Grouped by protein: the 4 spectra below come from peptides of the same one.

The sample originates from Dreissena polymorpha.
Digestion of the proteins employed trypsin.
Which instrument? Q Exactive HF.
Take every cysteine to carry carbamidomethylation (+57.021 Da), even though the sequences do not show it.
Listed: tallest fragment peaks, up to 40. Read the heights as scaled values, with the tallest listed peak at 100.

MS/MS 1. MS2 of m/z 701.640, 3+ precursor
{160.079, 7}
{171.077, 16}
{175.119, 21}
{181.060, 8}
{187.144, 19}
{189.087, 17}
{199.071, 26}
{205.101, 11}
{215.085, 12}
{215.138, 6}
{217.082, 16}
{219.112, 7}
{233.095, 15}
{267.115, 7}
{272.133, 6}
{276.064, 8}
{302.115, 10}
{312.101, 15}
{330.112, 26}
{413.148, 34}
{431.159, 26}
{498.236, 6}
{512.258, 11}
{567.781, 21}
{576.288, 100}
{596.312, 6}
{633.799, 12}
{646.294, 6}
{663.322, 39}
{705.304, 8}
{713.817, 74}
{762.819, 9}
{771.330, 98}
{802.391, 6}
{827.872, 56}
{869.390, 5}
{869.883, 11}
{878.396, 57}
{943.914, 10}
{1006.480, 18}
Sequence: ESMTLDCDQGFRPYNNR
Probability: 99%
Could also be: -
Marked peaks: {"y1": 175.119, "int. TL-CO": 187.144, "a2": 189.087, "b2-H2O": 199.071, "int. MT-CO": 205.101, "int. MT-H2O": 215.085, "int. TL": 215.138, "b2": 217.082, "int. MT": 233.095, "y2-NH3": 272.133, "int. DC": 276.064, "b3-H2O": 330.112, "b4-H2O": 431.159, "y8^2+": 512.258, "y9-NH3^2+": 567.781, "y9^2+": 576.288, "y10^2+": 633.799, "y5-NH3": 646.294, "y5": 663.322, "y11-NH3^2+": 705.304, "y11^2+": 713.817, "y12-NH3^2+": 762.819, "y12^2+": 771.330, "y6-NH3": 802.391, "y13^2+": 827.872, "y14-H2O^2+": 869.390, "y14-NH3^2+": 869.883, "y14^2+": 878.396, "y15^2+": 943.914, "y8-NH3": 1006.480}

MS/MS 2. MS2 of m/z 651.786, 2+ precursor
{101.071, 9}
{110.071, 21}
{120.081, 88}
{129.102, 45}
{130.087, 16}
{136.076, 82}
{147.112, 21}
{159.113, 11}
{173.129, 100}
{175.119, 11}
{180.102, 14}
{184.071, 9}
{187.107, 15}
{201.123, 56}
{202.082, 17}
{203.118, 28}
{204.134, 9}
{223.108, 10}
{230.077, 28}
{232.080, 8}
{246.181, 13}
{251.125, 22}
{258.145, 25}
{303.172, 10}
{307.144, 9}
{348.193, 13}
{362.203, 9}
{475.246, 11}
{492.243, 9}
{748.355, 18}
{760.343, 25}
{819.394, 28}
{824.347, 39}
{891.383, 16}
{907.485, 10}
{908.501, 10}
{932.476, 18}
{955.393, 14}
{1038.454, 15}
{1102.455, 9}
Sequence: SLFMSDM[Oxidation]NDVK
Probability: 99%
Could also be: -
Marked peaks: {"Imm-F": 120.081, "y1-H2O": 129.102, "y1-NH3": 130.087, "y1": 147.112, "a2": 173.129, "b2": 201.123, "int. ND-CO": 202.082, "int. ND": 230.077, "y2": 246.181, "b3": 348.193, "y4": 475.246, "y7-CH4SO": 760.343, "y7": 824.347, "y8-CH4SO": 891.383, "y8": 955.393, "y9-CH4SO": 1038.454, "y9": 1102.455}
Further peaks fit a co-eluting peptide: SVALLAGSNDVTR [z=2] - y1 175.119, b2 187.107, b3 258.145, y7 748.355, y8 819.394, y9 932.476

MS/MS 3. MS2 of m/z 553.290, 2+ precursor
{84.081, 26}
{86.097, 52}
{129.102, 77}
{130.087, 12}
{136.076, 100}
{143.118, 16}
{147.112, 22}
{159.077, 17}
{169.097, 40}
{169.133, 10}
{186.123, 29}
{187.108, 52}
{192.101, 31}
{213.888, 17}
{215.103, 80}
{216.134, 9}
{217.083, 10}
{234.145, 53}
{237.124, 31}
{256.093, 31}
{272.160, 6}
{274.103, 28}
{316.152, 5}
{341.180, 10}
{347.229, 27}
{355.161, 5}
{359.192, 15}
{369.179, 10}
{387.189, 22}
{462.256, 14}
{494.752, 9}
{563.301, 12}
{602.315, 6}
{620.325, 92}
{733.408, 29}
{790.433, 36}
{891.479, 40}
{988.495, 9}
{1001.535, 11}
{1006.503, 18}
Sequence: VDTGLGTDISK
Probability: 99%
Could also be: -
Marked peaks: {"Imm-K-NH3": 84.081, "Imm-L/I": 86.097, "y1-H2O": 129.102, "y1-NH3": 130.087, "y1": 147.112, "int. TG": 159.077, "a2": 187.108, "b2": 215.103, "y2-H2O": 216.134, "int. DT": 217.083, "y2": 234.145, "int. DTG-H2O": 256.093, "int. TGL": 272.160, "int. DTG": 274.103, "b3": 316.152, "y3": 347.229, "b4-H2O": 355.161, "int. DTGL": 387.189, "y4": 462.256, "y10-H2O^2+": 494.752, "y5": 563.301, "y6-H2O": 602.315, "y6": 620.325, "y7": 733.408, "y8": 790.433, "y9": 891.479, "y10-H2O": 988.495, "y10": 1006.503}

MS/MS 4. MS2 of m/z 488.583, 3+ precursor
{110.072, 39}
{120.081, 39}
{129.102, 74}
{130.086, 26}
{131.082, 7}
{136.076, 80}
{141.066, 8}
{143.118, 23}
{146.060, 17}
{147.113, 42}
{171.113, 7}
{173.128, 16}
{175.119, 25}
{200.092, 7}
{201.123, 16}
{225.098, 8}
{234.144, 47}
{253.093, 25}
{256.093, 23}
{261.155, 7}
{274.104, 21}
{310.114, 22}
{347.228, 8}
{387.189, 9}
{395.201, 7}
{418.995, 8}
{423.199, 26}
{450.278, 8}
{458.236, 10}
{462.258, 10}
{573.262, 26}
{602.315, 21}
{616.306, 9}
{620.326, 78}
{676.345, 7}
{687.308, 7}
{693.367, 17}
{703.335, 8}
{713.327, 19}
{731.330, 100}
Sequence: DSRVDTGLGTDISK
Probability: 99%
Could also be: -
Marked peaks: {"y1-H2O": 129.102, "y1-NH3": 130.086, "int. GL-CO": 143.118, "y1": 147.113, "int. GL": 171.113, "int. IS-CO": 173.128, "int. IS": 201.123, "y2": 234.144, "int. DTG-H2O": 256.093, "int. DTG": 274.104, "y3": 347.228, "int. DTGL": 387.189, "b4": 458.236, "y4": 462.258, "b5": 573.262, "y6-H2O": 602.315, "y6": 620.326, "a7": 703.335, "b7-H2O": 713.327, "b7": 731.330}

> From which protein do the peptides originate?
Uncharacterized protein (DPMN_154730, A0A9D4FLN7).

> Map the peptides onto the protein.
ESMTLDCDQGFRPYNNR (249-265), SLFMSDMNDVK (410-420), DSRVDTGLGTDISK (532-545), VDTGLGTDISK (535-545).

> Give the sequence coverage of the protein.
In residues: 42 of 641, or 7%.